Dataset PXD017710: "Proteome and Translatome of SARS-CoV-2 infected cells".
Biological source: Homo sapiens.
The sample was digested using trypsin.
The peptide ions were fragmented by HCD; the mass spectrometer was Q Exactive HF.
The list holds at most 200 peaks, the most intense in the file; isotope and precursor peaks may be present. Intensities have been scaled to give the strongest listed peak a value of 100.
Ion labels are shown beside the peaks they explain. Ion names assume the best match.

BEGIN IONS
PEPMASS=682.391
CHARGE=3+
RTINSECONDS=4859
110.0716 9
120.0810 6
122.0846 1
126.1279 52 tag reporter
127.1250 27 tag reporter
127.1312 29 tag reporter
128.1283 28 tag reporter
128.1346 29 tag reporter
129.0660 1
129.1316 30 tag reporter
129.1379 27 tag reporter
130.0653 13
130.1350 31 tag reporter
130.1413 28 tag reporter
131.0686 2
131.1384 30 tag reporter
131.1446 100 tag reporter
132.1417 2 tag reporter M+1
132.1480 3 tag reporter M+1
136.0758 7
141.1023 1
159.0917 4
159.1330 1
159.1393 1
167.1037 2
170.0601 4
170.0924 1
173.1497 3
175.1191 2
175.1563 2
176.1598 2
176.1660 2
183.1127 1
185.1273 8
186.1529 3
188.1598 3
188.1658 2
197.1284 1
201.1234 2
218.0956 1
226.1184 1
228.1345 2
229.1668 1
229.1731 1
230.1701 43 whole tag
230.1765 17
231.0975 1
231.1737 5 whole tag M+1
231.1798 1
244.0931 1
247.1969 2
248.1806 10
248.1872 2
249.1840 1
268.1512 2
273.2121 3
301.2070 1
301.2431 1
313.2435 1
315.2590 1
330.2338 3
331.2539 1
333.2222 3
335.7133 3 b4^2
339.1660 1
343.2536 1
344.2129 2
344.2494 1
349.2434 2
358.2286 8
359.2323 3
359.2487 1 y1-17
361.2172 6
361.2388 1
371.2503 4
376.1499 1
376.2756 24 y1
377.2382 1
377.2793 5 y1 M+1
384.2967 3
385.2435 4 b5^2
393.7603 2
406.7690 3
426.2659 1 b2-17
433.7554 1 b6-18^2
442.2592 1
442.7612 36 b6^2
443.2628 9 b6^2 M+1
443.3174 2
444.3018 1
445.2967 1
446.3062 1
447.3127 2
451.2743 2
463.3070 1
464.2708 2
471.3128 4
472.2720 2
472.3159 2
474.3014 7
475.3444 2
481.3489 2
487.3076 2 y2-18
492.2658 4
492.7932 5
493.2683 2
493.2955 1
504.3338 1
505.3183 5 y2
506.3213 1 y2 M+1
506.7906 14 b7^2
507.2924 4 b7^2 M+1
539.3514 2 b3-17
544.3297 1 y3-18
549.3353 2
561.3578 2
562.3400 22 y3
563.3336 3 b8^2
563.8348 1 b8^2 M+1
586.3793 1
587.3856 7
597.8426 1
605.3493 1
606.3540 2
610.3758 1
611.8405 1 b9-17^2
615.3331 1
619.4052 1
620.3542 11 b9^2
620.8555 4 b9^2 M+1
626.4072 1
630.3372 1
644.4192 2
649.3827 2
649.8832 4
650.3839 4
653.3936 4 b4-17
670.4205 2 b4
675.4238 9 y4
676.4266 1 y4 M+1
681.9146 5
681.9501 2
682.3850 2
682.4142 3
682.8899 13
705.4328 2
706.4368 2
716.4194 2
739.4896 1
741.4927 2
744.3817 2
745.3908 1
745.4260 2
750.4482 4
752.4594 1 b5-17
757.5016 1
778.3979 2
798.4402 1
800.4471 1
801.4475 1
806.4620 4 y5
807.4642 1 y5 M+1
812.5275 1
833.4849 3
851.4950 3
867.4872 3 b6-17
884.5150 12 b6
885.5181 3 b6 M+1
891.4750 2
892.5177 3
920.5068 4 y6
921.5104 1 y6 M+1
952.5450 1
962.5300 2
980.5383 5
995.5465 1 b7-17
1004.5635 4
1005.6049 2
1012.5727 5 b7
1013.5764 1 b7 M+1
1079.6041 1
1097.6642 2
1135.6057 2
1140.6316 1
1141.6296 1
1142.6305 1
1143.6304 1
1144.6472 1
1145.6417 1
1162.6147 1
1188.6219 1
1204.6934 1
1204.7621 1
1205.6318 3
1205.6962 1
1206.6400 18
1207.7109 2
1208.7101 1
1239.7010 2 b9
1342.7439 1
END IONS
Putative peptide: [+229.1629]-RGLNVDQLNMLGEK[+229.1629] 0.99
Modified residues: a TMT 6/10/11-plex tag on the N-terminus and a TMT 6/10/11-plex tag on K14
Elemental formula: C82[13C]8H155N23[15N]2O26S
Bond coverage: 10 of 13
Organism: Homo sapiens